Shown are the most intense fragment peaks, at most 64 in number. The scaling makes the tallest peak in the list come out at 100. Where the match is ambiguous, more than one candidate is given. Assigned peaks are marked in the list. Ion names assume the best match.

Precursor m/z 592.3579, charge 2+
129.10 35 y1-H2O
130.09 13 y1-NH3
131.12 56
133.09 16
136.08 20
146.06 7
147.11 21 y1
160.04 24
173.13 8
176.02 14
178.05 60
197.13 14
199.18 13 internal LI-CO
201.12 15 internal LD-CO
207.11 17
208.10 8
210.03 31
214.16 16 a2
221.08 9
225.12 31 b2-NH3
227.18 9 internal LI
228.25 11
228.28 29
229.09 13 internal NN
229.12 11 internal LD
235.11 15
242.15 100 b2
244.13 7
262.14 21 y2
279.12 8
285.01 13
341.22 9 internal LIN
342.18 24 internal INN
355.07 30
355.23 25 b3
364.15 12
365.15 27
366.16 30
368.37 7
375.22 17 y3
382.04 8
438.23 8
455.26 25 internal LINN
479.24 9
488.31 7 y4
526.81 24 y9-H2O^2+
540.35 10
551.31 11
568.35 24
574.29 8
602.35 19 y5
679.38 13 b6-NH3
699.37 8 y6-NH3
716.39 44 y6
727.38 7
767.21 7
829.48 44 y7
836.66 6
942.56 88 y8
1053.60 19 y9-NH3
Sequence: IQLINNLLDK, probability 99%
Chemical formula: C53H94N14O16
Precursor mass error: +3.4 ppm
Explained intensity: 54%
Bond coverage: 8 of 9
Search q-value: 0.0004
Observed mass: 1182.701 Da

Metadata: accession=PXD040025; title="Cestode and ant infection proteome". The sample was sourced from Temnothorax nylanderi. Cleavage enzyme: trypsin. For these measurements the instrument was Q Exactive HF and fragmentation was done by HCD.